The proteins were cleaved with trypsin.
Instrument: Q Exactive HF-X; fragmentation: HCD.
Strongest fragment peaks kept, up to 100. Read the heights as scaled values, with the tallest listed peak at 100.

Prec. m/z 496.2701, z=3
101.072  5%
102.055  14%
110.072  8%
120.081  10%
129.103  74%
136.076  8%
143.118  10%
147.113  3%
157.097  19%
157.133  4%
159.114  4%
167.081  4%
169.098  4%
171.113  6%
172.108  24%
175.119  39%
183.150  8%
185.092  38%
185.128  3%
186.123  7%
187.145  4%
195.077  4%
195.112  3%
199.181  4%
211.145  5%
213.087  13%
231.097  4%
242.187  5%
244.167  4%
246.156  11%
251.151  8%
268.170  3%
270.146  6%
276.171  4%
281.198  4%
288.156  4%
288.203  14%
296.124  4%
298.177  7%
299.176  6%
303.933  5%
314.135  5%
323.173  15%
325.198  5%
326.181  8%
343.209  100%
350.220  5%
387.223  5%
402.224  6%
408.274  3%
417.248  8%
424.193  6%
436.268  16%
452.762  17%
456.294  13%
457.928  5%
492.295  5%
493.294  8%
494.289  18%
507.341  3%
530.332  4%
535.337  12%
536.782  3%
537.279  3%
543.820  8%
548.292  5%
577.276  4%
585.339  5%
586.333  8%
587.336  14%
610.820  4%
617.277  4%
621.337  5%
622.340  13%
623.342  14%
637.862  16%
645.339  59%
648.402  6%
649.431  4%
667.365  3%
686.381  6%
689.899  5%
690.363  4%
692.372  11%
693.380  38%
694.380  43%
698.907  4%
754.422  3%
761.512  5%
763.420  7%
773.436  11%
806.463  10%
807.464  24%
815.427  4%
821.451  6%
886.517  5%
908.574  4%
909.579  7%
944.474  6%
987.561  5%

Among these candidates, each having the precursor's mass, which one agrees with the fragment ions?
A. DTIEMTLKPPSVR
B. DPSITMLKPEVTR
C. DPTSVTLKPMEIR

C, which is DPTSVTLKPMEIR. Matched ions (b and y): 2 for A, 5 for B and 17 for C.

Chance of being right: 99%
Ion assignments: 175.119 -> y1 | 288.203 -> y2 | 417.248 -> y3 | 548.292 -> y4 | 645.339 -> y5 | 323.173 -> y5²⁺ | 773.436 -> y6 | 387.223 -> y6²⁺ | 886.517 -> y7 | 987.561 -> y8 | 494.289 -> y8²⁺ | 543.820 -> y9²⁺ | 587.336 -> y10²⁺ | 637.862 -> y11²⁺ | 686.381 -> y12²⁺ | 457.928 -> y12³⁺ | 213.087 -> b2 | 314.135 -> b3 | 195.077 -> b2-H2O | 296.124 -> b3-H2O | 185.092 -> a2 | 270.146 -> TSV-H2O internal | 288.156 -> TSV internal | 102.055 -> imm. E